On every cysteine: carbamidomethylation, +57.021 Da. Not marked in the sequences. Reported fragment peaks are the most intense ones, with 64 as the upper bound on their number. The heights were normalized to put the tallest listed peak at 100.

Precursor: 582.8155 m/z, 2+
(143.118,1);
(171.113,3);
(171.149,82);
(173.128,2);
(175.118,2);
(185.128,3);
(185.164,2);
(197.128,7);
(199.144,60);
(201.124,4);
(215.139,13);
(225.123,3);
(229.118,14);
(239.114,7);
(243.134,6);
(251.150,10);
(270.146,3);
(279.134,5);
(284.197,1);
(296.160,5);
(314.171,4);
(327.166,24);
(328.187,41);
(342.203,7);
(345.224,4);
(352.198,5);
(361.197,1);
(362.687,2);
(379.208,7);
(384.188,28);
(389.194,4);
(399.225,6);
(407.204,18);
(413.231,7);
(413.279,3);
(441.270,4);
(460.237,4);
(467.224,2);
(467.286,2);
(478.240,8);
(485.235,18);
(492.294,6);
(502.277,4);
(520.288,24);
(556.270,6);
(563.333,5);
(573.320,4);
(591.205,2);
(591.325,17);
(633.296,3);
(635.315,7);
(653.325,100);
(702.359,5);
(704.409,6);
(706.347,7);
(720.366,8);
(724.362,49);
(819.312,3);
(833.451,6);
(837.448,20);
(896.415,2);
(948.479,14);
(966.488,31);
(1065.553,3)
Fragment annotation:
y3 384.188
y4 485.235
y5 556.270
y6 653.325
y6 2+ 327.166
y7 724.362
y7 2+ 362.687
y8 837.448
y9 966.488
y10 1065.553
b2 199.144
b3 328.187
b4 441.270
y2-H2O 229.118
y4-H2O 467.224
y6-H2O 635.315
y7-H2O 706.347
y9-H2O 948.479
a2 171.149
int IA 185.128
int EI-CO 215.139
int EI-H2O 225.123
int TH 239.114
int EI 243.134
int HL 251.150
int PAT 270.146
int EIA-H2O 296.160
int EIA 314.171
int VEI 342.203
int THL 352.198
int PATH 407.204
int PATHL 520.288
Best candidate: VVEIAPATHLD
Assignment confidence: 99%
Competing matches: none close
Mods: none
Chemical formula: C52H85N13O17
Theoretical neutral mass: 1163.6186 Da
Bond coverage: 8 of 10
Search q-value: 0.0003
Residues the ladder does not order: H9-D11

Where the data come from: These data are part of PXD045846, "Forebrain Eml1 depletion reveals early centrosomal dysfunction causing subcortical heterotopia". In terms of species, the sample is from Mus musculus. Recorded for this sample: strain: Neuro2A; material: cells; genotype: BioID-EML1 wild type; treatment: biotin; dose: 0.05 mM; extract: streptavidin pull-down of biotinylated proteins. The proteins underwent trypsin digestion. Which instrument and fragmentation? Q Exactive and HCD.